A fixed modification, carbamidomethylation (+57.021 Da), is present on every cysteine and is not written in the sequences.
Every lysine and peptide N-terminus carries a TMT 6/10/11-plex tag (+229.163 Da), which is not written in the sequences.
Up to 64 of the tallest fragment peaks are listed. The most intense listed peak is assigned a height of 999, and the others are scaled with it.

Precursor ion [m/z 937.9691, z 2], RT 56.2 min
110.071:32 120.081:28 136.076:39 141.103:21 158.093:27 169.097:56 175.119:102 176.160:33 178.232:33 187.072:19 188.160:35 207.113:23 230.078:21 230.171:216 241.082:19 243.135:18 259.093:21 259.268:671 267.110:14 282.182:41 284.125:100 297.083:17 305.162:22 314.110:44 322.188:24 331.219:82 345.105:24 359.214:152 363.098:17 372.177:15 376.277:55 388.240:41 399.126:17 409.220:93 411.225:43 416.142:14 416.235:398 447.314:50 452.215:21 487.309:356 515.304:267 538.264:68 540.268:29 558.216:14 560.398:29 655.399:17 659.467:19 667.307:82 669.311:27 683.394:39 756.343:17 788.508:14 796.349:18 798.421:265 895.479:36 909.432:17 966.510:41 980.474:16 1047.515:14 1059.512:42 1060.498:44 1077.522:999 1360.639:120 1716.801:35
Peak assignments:
120.081	F immonium
141.103	int. PA-CO
158.093	y1-NH3
169.097	int. PA
175.119	y1
187.072	int. AD
230.171	tag ion
241.082	int. EE-H2O
243.135	int. LE
259.093	int. EE
282.182	int. PAL
284.125	int. PAD
305.162	y2-NH3
322.188	y2
331.219	a1
359.214	b1
372.177	int. LEE
388.240	a2
409.220	y3
411.225	int. PALE
416.235	b2
452.215	int. PADPA
487.309	a3
515.304	b3
538.264	y4
540.268	int. PALEE
655.399	a5
667.307	y5
669.311	int. PALEEE
683.394	b5
796.349	y6
798.421	b6
895.479	b7
909.432	y7
966.510	b8
980.474	y8
1059.512	y9-H2O
1060.498	y9-NH3
1077.522	y9
1360.639	y12
Putative peptide: EGVPADPALEEESFR
Match probability: 0.99
Mods: only the fixed ones
Monoisotopic mass: 1873.9261 Da
Precursor error: -1.3 ppm
Cleavages seen: 13 of 14
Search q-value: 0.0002
Protein: Uncharacterized oxidoreductase YkpB (ykpB, O31717)
Location: 229-243
Observed mass: 1873.924 Da
Order not fixed by the main ion series: P4-A5

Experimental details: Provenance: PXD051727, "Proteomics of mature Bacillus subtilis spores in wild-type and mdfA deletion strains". Sample from Bacillus subtilis PY79. Experimental condition: strain: PY79; material: mature spores; extract: high pH reversed-phase peptide fraction; fraction: 1. Digested with trypsin. The instrument was Orbitrap Fusion.